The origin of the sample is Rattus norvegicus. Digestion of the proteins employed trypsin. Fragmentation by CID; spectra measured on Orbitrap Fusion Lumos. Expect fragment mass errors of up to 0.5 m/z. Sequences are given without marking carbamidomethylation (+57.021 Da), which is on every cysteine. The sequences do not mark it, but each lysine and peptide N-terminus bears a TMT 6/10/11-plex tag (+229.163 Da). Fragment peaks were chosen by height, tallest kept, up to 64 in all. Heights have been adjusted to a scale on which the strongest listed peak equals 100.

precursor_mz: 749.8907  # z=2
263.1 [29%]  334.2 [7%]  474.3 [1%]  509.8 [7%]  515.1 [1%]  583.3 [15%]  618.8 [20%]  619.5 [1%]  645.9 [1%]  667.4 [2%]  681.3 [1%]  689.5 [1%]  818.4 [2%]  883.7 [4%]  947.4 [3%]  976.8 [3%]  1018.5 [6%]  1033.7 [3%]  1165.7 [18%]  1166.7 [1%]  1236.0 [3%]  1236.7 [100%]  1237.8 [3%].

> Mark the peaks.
{"263.1": "y2+", "334.2": "y3+", "681.3": "y6+", "818.4": "b5+", "947.4": "b6+", "1018.5": "b7+", "1165.7": "b8+", "1166.7": "b8+ isotope", "1236.7": "b9+", "1237.8": "b9+ isotope"}

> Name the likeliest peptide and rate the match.
EIFAQEAFAPF (prob. 0.99)

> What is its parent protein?
Choline dehydrogenase, mitochondrial (Chdh, Q6UPE0), residues 476 to 486 (other genes whose proteins hold it: 1).

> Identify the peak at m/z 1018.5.
m/z 1018.5: b7+, the first 7 residues (EIFAQEA), charge 1+.

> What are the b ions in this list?
b5, b6, b7, b8 and b9.

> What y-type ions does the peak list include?
y2, y3 and y6.